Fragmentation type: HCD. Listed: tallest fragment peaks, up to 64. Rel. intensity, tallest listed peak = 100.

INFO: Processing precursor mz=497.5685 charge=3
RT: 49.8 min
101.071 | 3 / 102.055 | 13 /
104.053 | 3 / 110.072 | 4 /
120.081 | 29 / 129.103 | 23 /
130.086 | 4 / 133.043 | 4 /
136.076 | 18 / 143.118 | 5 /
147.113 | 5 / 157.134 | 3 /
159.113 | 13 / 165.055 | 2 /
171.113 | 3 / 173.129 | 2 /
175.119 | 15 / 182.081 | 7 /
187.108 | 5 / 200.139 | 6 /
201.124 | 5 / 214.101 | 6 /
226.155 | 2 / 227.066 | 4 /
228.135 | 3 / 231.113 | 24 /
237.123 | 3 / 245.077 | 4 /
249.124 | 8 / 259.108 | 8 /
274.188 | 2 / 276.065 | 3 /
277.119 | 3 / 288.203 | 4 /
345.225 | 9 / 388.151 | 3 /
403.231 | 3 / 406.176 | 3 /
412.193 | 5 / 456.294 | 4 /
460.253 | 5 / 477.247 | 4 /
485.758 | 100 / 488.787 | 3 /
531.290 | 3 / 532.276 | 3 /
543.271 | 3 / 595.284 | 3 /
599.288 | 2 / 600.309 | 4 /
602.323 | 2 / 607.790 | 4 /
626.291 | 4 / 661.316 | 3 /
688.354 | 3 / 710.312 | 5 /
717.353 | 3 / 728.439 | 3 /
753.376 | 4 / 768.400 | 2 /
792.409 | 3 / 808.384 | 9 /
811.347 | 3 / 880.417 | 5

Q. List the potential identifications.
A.
1. EFEDPRDAADAVR	99%

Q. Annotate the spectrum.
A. 175.119 is y1, 274.188 is y2, 345.225 is y3, 460.253 is y4, 531.290 is y5, 602.323 is y6, 717.353 is y7, 485.758 is y9²⁺, 543.271 is y10²⁺, 607.790 is y11²⁺, 277.119 is b2, 477.247 is y9-NH3²⁺, 259.108 is b2-H2O, 388.151 is b3-H2O, 102.055 is a1, 249.124 is a2, 143.118 is internal AV-CO, 171.113 is internal AV, 227.066 is internal ED-H2O, 245.077 is internal ED, 626.291 is internal PRDAAD, 120.081 is immonium F

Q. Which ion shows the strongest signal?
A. The ion y9²⁺ gives the peak at m/z 485.758; it corresponds to the last 9 residues (PRDAADAVR), charge 2+.